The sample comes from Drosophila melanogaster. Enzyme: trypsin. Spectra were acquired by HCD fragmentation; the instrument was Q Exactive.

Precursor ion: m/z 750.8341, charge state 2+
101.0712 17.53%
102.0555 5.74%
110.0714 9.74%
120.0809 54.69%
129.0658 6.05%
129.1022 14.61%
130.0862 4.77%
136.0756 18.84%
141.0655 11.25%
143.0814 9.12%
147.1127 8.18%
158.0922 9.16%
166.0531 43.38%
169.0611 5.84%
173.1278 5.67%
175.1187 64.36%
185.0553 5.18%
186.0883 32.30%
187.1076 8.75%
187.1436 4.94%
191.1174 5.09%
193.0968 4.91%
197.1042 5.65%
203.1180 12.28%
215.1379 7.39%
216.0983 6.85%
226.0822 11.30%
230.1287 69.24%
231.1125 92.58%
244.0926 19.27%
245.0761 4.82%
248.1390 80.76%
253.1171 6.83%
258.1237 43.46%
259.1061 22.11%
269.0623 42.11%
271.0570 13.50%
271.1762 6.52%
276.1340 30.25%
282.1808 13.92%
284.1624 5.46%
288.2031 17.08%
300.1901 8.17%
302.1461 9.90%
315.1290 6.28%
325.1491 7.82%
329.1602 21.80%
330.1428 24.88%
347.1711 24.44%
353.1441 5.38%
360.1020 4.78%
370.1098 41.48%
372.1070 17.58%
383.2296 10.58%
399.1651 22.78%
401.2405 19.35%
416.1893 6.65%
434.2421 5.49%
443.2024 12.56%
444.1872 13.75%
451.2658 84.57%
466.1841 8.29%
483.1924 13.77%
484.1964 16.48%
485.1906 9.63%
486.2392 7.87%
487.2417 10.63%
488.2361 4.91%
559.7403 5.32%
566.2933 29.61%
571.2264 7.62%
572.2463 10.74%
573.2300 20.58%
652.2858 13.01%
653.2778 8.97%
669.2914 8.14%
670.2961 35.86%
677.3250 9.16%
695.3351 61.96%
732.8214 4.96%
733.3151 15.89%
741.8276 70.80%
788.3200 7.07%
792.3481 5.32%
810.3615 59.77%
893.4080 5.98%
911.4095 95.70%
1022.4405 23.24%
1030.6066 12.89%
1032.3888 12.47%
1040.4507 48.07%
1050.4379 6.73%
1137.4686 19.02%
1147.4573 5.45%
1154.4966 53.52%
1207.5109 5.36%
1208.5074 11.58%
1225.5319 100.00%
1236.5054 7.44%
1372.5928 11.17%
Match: QFANETDEDYLR
Reliability: 0.99
Alternatives: none close
Modified residues: none; Chemical formula: C64H93N17O25; Monoisotopic mass: 1499.6529 Da; Explained intensity: 63%; Precursor neutral mass: 1499.654 Da
Ions assigned:
1225.5319: y10+
911.4095: y7+
451.2658: y3+
248.1390: a2+
741.8276: parent-H2O++
175.1187: y1+
695.3351: y5+
810.3615: y6+
120.0809: imm. F
1154.4966: y9+
1040.4507: y8+
258.1237: b2-H2O+
186.0883: internal-AN
276.1340: b2+
566.2933: y4+
330.1428: b3-NH3+
347.1711: b3+
1022.4405: y8-H2O+
259.1061: b2-NH3+
329.1602: b3-H2O+
573.2300: b5-NH3+
244.0926: internal-NE
1137.4686: y9-NH3+
136.0756: imm. Y
101.0712: a1+
288.2031: y2+
444.1872: b4-NH3+
443.2024: b4-H2O+
1032.3888: b9-H2O+
1208.5074: y10-NH3+
226.0822: internal-NE-H2O
1372.5928: y11+
572.2463: b5-H2O+
677.3250: y5-H2O+
158.0922: y1-NH3+
788.3200: b7-H2O+
216.0983: internal-NE-CO
271.1762: y2-NH3+
315.1290: internal-ANE
102.0555: imm. E
434.2421: y3-NH3+
1207.5109: y10-H2O+
792.3481: y6-H2O+
245.0761: internal-DE
360.1020: internal-DED